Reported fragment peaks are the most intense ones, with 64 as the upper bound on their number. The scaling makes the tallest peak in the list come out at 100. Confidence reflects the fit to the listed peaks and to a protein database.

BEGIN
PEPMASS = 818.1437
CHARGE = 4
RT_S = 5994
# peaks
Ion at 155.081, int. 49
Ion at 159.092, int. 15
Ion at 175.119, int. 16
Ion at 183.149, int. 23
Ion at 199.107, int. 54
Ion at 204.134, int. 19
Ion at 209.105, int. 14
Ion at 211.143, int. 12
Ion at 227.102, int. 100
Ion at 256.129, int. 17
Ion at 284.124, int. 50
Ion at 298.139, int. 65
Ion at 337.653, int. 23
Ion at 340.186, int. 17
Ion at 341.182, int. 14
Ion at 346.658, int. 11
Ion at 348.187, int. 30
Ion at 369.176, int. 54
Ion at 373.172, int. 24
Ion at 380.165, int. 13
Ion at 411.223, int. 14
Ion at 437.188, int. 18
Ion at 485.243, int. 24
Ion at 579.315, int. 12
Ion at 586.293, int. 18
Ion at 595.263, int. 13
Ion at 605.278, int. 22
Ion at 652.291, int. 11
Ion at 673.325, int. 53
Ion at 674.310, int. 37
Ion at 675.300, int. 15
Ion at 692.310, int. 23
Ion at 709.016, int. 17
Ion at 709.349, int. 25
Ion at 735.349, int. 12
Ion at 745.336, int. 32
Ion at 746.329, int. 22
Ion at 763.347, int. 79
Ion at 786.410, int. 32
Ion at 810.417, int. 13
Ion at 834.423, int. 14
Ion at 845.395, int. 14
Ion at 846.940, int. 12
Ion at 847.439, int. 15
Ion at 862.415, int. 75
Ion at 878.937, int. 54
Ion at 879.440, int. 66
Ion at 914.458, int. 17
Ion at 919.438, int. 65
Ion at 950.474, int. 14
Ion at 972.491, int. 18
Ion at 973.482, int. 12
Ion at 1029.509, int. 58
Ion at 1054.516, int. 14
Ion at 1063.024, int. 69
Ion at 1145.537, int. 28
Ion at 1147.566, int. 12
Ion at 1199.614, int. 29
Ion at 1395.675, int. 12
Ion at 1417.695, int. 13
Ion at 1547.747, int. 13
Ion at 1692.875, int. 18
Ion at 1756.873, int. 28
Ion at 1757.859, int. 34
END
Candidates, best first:
1. AHGNGPASAVGPEPEAAPIEAM[Oxidation]GLGWLSTHGSGK: 99%
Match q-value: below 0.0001
From protein: Catalase-peroxidase (katG, Q5LLG6)
Identified fragments:
204.13,y2
348.19,y4
485.24,y5
586.29,y6
673.33,y7
786.41,y8
972.49,y9
1029.51,y10
1199.61,y12
1417.70,y14
709.35,y14++
1756.87,y17
878.94,y17++
914.46,y18++
1063.02,y21++
709.02,y21+++
209.11,b2
380.17,b4
437.19,b5
605.28,b7
692.31,b8
346.66,b8++
763.35,b9
862.42,b10
919.44,b11
1145.54,b13
1692.88,y17-CH4SO
846.94,y17-CH4SO++
1054.52,y21-NH3++
337.65,b8-H2O++
745.34,b9-H2O
373.17,b9-H2O++
845.40,b10-NH3
735.35,a9
834.42,a10
155.08,int(GP)
183.15,int(PI-CO)
199.11,int(PE-CO)
211.14,int(PI)
227.10,int(PE)
256.13,int(PAS)
284.12,int(GPE)
298.14,int(PEA)
340.19,int(PIE)
369.18,int(PEAA)
411.22,int(APIE)
579.32,int(PEAAPI)
159.09,Imm-W
847.44,y17-CH4SO++ isotope
879.44,y17++ isotope

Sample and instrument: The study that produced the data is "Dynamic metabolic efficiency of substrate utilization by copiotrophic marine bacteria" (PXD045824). The study covers Alteromonas macleodii and Ruegeria pomeroyi DSS-3. Recorded for this sample: strain: DSS-3; material: cells; medium: glucose + acetate. The protease used was trypsin. Instrument = Orbitrap Fusion.